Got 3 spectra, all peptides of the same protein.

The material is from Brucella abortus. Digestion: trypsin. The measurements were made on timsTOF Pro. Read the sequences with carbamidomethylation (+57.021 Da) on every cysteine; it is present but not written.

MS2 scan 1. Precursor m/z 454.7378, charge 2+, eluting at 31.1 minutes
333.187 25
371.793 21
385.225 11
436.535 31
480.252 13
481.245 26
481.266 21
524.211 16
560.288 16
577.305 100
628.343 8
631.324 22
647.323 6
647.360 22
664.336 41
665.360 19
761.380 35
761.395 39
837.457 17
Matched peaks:
y3 +ASR: 333.187
y4 +F: 480.252
y5 +P: 577.305
y6 +S: 664.336
y7 +P: 761.395
b6: 647.323
y5-NH3: 560.288
Top candidate: FPSPFASR
Posterior probability: 99%
Other possibilities: n/a

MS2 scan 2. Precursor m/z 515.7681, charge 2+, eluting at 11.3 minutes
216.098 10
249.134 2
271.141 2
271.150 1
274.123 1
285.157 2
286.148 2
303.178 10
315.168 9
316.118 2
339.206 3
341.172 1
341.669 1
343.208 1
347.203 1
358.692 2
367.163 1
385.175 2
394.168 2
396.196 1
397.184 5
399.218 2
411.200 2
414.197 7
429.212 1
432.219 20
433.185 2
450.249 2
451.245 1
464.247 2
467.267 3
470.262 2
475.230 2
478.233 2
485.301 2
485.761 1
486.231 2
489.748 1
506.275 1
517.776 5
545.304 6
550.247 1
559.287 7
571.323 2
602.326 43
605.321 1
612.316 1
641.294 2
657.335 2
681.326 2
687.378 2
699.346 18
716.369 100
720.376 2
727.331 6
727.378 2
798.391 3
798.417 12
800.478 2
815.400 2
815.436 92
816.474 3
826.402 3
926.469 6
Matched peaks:
y2 +QR: 303.178
y3 +E: 432.219
y4 +I: 545.304
y5 +G: 602.326
y6 +N: 716.369
y6(2+): 358.692
y7 +V: 815.436
b2 +SQ: 216.098
b3 +V: 315.168
b4 +N: 429.212
b5 +G: 486.231
y2-NH3: 286.148
y6-NH3: 699.346
y7-NH3: 798.417
y7-H2O(2+): 399.218
y8-NH3: 926.469
b4-H2O: 411.200
int. VNG: 271.141
int. NGI: 285.157
int. NGIE: 414.197
Top candidate: SQVNGIEQR
Posterior probability: 99%
Other possibilities: n/a

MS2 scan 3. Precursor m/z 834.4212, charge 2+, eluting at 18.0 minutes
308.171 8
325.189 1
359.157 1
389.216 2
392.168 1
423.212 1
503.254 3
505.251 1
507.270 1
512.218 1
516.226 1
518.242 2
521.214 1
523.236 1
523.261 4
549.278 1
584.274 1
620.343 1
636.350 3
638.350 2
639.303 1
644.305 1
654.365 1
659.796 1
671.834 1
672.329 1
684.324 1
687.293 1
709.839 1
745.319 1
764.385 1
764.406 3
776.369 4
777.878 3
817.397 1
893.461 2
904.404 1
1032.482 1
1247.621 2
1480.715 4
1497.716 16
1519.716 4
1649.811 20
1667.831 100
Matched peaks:
y4: 389.216
y5 +N: 503.254
y7 +SW: 776.369
y9 +QQ: 1032.482
y14: 1497.716
y15(2+) +G: 777.878
b3 +IGH: 308.171
b6 +GGT: 523.261
b7 +L: 636.350
b8 +Q: 764.406
y13-H2O(2+): 671.834
y13-NH3(2+): 672.329
y14-NH3: 1480.715
b6-H2O: 505.251
parent: 1667.831
Top candidate: IGHGGTLQQSWNGNAK
Posterior probability: 99%
Other possibilities: n/a

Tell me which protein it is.
Hypothetical membrane protein (BruAb1_1285, F8WJS4).

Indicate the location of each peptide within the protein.
FPSPFASR (62-69), IGHGGTLQQSWNGNAK (104-119), SQVNGIEQR (188-196).

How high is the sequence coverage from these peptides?
Coverage 16% (33/212 residues).